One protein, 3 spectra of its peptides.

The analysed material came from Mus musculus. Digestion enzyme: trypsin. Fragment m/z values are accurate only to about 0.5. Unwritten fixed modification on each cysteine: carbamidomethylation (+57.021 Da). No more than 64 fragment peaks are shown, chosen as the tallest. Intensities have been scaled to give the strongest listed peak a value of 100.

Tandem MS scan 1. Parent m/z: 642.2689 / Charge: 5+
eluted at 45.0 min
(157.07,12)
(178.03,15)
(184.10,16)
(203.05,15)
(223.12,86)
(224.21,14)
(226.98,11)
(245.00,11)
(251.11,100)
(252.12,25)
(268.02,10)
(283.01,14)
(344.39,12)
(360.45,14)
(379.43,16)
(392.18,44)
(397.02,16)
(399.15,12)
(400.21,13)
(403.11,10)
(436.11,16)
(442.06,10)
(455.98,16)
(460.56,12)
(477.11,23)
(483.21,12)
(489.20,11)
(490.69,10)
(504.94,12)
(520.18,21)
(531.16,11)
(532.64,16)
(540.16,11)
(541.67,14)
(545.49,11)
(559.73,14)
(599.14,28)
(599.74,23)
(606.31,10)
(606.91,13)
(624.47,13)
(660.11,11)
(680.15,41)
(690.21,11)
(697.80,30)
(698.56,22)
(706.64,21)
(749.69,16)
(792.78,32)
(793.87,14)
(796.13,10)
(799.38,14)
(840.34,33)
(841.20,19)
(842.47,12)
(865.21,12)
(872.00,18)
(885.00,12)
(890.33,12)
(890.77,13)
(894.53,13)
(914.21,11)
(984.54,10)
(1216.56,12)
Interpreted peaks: 157.07: y1-H2O, 223.12: a2, 251.11: b2, 392.18: y3, 520.18: y4, 541.67: y8 2+, 680.15: y5, 792.78: y13 2+, 840.34: y6, 841.20: y6 isotope, 1216.56: b11-H2O
Likeliest peptide: HIPQEKACNGVNDCGDQSDELCCKGCR [near certain, 99%]

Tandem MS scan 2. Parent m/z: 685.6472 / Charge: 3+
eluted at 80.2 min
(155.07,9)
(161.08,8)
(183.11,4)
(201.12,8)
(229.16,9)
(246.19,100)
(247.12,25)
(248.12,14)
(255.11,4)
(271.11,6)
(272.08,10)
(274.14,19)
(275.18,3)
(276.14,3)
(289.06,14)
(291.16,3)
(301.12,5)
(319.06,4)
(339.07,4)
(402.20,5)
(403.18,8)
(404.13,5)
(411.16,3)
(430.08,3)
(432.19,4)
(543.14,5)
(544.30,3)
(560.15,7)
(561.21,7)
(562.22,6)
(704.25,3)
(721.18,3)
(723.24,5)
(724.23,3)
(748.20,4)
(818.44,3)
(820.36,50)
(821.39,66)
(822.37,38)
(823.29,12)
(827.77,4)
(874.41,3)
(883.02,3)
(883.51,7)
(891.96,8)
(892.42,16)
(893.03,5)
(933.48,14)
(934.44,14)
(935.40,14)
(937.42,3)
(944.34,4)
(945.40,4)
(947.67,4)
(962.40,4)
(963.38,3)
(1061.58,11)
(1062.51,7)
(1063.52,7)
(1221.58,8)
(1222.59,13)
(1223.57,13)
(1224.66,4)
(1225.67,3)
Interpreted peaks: 246.19: a2, 255.11: y2-NH3, 272.08: y2, 274.14: b2, 403.18: b3, 432.19: y3, 721.18: b6, 723.24: y5, 820.36: y6, 892.42: b14 2+, 933.48: y7, 1061.58: y8, 1062.51: y8 isotope, 1221.58: y9
Likeliest peptide: CIEGTCICKLPYQCPR [near certain, 99%]

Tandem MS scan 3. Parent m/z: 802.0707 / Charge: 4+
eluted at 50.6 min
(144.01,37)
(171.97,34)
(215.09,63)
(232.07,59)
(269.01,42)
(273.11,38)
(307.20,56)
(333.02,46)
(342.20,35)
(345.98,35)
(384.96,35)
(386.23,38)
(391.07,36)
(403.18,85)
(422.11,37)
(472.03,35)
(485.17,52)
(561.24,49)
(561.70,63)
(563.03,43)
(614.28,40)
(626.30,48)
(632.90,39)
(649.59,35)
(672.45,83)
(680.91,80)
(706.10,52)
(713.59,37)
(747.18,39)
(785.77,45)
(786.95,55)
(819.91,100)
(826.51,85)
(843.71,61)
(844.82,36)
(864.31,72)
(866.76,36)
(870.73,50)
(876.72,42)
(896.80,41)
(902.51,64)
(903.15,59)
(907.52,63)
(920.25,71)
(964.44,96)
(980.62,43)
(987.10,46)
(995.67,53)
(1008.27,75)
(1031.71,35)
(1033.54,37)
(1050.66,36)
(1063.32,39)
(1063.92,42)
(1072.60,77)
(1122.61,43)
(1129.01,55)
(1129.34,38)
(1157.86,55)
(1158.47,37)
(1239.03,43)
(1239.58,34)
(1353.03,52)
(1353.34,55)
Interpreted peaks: 232.07: b2, 307.20: y2, 403.18: b4, 864.31: y22 3+, 964.44: y16 2+, 1008.27: y17 2+, 1063.32: b10, 1122.61: y10, 1158.47: y20 2+, 1353.03: y23 2+
Likeliest peptide: ACNGVNDCGDQSDELCCKGCRGNASLCK [near certain, 99%]

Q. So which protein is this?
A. Complement factor I (Cfi, Q61129).

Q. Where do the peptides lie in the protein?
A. CIEGTCICKLPYQCPR (57-72), HIPQEKACNGVNDCGDQSDELCCKGCR (239-265), ACNGVNDCGDQSDELCCKGCRGNASLCK (245-272).

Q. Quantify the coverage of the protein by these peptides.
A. 8%, that is 50 of 603 residues.